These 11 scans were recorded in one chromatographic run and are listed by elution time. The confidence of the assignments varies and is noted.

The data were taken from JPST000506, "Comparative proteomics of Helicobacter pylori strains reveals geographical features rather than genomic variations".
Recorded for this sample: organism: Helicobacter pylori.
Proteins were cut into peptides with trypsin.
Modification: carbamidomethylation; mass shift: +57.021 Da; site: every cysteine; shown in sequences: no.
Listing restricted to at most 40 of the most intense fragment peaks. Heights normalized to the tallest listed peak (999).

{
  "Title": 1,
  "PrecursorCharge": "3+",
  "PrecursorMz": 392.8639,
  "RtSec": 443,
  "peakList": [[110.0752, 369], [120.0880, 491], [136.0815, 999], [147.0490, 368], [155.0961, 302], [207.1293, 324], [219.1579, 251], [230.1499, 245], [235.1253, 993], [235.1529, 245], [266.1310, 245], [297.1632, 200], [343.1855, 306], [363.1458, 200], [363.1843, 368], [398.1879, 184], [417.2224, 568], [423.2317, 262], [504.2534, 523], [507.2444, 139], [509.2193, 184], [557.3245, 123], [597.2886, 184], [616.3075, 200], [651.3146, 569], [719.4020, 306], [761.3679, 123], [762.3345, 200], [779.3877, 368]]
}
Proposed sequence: YPHQFSGGQR
Match probability: 0.99
Lower-ranked matches: none close
Ions assigned: [(398.1879, "b3"), (417.2224, "y4"), (504.2534, "y5"), (507.2444, "y9++"), (509.2193, "b4-NH3"), (651.3146, "y6"), (761.3679, "y7-H2O"), (779.3877, "y7")]

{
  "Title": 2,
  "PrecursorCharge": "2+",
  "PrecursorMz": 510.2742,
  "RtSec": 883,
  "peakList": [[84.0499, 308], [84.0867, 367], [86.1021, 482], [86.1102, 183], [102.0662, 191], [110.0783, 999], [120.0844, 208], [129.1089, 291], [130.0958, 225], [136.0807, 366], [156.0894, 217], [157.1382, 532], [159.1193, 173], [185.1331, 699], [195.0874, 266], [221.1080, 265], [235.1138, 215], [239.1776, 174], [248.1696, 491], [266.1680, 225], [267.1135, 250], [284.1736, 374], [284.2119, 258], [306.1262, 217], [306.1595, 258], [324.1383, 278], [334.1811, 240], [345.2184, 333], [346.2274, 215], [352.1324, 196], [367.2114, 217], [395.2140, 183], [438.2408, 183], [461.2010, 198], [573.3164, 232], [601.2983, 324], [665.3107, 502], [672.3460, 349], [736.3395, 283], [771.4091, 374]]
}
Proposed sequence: ALVAYAM(ox)HK
Match probability: 0.90
Lower-ranked matches: none close
Ions assigned: [(284.1736, "y2"), (367.2114, "y3-CH4SO"), (665.3107, "y5"), (672.3460, "y6-CH4SO"), (736.3395, "y6")]

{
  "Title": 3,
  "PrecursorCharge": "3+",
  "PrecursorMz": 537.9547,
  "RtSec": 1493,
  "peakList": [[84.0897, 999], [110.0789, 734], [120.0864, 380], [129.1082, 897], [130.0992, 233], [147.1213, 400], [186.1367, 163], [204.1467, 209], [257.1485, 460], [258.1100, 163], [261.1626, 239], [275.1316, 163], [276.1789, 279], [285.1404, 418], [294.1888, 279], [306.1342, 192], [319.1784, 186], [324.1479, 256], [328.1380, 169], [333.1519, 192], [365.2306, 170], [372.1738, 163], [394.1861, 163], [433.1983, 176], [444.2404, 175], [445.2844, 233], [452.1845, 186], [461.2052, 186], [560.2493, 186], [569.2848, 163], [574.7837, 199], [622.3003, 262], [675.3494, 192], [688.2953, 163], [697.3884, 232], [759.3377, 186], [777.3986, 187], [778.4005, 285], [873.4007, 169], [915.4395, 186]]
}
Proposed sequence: KFGQVHHAENVAFK
Match probability: 0.60
Lower-ranked matches: none close
Ions assigned: [(444.2404, "b8-H2O++"), (574.7837, "b10++"), (697.3884, "b6"), (778.4005, "y7")]

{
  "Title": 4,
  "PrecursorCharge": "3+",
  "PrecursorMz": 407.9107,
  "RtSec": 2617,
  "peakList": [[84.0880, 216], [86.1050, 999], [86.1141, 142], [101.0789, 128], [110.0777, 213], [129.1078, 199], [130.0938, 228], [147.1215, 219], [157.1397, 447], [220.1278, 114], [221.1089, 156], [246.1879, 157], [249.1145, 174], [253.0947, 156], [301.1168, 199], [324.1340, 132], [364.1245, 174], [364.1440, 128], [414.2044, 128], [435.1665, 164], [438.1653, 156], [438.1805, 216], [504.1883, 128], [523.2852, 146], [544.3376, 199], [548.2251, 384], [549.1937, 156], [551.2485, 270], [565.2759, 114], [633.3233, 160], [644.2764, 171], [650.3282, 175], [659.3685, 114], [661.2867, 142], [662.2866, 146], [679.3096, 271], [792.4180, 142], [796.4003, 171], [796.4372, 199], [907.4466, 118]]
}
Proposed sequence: ALIQHDANIVK
Match probability: 0.90
Lower-ranked matches: none close
Ions assigned: [(544.3376, "y5"), (659.3685, "y6"), (796.4372, "y7"), (907.4466, "y8-NH3")]

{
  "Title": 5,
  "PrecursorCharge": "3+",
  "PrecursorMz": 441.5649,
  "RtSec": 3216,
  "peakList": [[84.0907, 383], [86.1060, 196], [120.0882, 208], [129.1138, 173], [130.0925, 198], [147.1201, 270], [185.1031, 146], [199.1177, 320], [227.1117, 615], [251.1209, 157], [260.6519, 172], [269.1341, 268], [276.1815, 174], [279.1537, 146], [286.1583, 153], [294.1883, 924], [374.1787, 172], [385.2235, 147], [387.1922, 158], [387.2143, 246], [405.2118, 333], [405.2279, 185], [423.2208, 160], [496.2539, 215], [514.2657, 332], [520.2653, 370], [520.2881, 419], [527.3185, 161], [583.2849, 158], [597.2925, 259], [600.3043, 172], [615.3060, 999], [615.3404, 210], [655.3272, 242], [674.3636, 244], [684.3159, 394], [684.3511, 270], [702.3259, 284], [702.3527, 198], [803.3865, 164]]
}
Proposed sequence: TERLDSTPEFK
Match probability: 0.99
Lower-ranked matches: none close
Ions assigned: [(129.1138, "imm. R"), (387.1922, "b3"), (405.2118, "y3-H2O"), (423.2208, "y3"), (520.2653, "y4"), (597.2925, "b5-H2O"), (615.3060, "b5"), (803.3865, "b7")]

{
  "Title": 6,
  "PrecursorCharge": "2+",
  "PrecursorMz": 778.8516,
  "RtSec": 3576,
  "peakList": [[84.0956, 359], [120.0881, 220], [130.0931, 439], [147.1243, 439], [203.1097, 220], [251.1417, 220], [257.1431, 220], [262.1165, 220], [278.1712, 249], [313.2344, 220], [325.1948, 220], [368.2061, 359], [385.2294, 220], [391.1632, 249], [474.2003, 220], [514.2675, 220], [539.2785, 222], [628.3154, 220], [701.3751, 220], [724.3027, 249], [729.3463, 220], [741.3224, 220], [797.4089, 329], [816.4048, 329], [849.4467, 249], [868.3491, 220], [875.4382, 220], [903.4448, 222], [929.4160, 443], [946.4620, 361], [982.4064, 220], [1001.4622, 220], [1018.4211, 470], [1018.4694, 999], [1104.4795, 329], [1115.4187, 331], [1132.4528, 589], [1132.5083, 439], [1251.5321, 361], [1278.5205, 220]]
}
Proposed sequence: RLDENTSSDNFMK
Match probability: 0.90
Lower-ranked matches: none close
Ions assigned: [(385.2294, "b3"), (514.2675, "b4"), (539.2785, "y4"), (628.3154, "b5"), (724.3027, "y6-NH3"), (729.3463, "b6"), (741.3224, "y6"), (816.4048, "b7"), (875.4382, "a8"), (903.4448, "b8"), (929.4160, "y8"), (1018.4694, "b9"), (1132.5083, "b10")]

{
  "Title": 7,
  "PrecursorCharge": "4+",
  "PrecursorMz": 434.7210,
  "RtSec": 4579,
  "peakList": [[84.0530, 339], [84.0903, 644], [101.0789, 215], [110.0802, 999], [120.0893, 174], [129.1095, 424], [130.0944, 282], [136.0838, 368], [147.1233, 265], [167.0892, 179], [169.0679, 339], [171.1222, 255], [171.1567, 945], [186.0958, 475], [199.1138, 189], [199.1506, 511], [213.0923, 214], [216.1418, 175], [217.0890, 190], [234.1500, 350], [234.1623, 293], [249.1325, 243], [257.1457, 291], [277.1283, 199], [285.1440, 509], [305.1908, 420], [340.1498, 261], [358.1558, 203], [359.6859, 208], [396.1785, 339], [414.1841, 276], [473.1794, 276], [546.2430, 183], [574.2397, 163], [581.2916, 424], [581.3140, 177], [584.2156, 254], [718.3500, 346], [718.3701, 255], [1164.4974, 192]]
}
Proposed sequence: VVGQTPTDGYHFEASK
Match probability: 0.60
Lower-ranked matches: none close
Ions assigned: [(359.6859, "y6++"), (581.2916, "y5"), (718.3500, "y6")]

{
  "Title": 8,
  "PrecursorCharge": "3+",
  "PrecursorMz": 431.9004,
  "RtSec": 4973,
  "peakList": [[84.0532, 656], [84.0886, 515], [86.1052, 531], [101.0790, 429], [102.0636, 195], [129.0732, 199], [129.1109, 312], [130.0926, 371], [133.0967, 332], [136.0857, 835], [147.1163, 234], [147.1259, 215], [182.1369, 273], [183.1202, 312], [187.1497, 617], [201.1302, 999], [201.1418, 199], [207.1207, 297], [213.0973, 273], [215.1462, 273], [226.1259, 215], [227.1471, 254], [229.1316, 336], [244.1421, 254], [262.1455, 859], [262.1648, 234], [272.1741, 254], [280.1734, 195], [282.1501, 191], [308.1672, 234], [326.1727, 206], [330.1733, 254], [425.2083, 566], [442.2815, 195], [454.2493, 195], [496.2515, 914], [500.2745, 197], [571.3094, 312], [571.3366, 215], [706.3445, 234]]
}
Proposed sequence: VETLGAQVAYDK
Match probability: 0.90
Lower-ranked matches: none close
Ions assigned: [(425.2083, "y3"), (500.2745, "b5"), (571.3094, "b6"), (706.3445, "y6-NH3")]

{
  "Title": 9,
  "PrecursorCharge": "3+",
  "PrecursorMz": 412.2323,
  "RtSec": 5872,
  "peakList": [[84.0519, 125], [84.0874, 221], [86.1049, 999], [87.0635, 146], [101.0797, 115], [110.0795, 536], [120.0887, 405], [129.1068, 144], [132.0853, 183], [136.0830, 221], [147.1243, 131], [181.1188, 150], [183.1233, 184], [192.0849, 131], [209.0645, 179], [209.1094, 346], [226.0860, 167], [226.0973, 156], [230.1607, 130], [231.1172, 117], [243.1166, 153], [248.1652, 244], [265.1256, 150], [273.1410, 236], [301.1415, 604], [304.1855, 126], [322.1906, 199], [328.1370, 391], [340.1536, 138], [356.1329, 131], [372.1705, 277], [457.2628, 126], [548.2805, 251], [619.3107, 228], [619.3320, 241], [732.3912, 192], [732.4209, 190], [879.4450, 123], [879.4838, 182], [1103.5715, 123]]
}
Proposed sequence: INQFLAHYTK
Match probability: 0.90
Lower-ranked matches: none close
Ions assigned: [(248.1652, "y2"), (548.2805, "y4"), (619.3107, "y5"), (732.3912, "y6"), (879.4838, "y7"), (1103.5715, "y9-H2O")]

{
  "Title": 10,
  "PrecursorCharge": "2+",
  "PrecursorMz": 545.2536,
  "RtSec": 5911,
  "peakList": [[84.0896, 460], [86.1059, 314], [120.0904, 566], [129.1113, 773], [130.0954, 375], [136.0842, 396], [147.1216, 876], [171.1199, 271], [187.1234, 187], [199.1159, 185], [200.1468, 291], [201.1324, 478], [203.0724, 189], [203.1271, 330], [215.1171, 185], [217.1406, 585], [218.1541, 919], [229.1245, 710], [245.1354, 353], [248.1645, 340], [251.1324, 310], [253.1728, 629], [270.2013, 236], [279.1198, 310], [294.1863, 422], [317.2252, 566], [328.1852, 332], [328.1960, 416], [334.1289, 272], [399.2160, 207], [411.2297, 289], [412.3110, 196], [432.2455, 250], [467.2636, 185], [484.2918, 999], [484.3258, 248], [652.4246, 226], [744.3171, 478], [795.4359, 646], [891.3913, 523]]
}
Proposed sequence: TPFMSDYTK
Match probability: 0.90
Lower-ranked matches: none close
Ions assigned: [(248.1645, "y2"), (411.2297, "y3"), (744.3171, "y6"), (891.3913, "y7")]

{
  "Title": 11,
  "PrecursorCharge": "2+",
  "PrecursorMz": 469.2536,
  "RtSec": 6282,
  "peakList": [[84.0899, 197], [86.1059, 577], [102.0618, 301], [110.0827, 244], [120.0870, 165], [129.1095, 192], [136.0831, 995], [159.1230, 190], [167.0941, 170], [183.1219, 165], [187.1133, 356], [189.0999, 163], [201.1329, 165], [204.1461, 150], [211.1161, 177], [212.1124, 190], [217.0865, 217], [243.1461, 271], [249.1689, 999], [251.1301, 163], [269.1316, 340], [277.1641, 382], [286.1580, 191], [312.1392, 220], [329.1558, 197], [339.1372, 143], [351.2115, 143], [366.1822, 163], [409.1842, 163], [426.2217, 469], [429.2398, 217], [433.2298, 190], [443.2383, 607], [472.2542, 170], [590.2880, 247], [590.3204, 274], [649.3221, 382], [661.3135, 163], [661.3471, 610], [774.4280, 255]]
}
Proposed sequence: YLAFPNGR
Match probability: 0.90
Lower-ranked matches: none close
Ions assigned: [(329.1558, "y3-NH3"), (443.2383, "y4"), (661.3471, "y6"), (774.4280, "y7")]